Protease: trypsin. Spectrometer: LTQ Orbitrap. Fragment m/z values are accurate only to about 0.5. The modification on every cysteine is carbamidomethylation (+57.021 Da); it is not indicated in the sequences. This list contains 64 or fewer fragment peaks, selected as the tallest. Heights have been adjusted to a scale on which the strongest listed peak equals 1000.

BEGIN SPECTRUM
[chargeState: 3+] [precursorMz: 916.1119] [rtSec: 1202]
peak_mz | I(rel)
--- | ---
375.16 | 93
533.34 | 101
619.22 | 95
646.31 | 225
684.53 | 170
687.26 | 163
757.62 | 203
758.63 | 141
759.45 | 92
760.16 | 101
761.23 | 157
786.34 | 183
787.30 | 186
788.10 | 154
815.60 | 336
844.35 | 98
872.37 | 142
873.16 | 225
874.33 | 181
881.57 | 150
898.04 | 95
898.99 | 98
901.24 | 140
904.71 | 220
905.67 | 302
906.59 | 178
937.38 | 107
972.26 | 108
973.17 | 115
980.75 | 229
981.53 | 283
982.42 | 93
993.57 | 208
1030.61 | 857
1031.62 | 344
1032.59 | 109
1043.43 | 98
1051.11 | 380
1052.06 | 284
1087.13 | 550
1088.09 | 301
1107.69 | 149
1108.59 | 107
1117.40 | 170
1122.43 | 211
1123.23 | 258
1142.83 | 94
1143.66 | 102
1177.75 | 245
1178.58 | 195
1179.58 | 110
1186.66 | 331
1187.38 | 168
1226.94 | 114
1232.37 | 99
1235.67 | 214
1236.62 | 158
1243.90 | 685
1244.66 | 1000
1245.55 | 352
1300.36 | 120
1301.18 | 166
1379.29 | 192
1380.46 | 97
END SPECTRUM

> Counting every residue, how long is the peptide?
It contains 24 residues.

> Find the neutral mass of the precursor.
It is 2745.314 Da, since (m/z − 1.00728) × 3 gives that value.

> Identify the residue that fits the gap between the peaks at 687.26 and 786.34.
A difference of 99.08 is observed; it matches valine (V), residue mass 99.07.

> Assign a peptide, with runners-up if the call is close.
MKDQAIVCNIGHFDNEIDIASVEK (99%)

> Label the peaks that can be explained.
y5 at 533.34; y6 at 646.31; y7 at 761.23; y10 at 1117.40; y14(2+) at 787.30; y15(2+) at 844.35; y16(2+) at 901.24; y18(2+) at 1030.61; y19(2+) at 1087.13; y20(2+) at 1122.43; y22(2+) at 1243.90; b6 at 687.26; b7 at 786.34; b12(2+) at 684.53; b14(2+) at 815.60; b15(2+) at 872.37; b16(2+) at 937.38; b17(2+) at 993.57; b18(2+) at 1051.11; b19(2+) at 1107.69; b9-NH3 at 1043.43; y3 or b3 at 375.16; b21-H2O(2+) or y21-H2O(2+) at 1177.75; y21(2+) or b21(2+) at 1186.66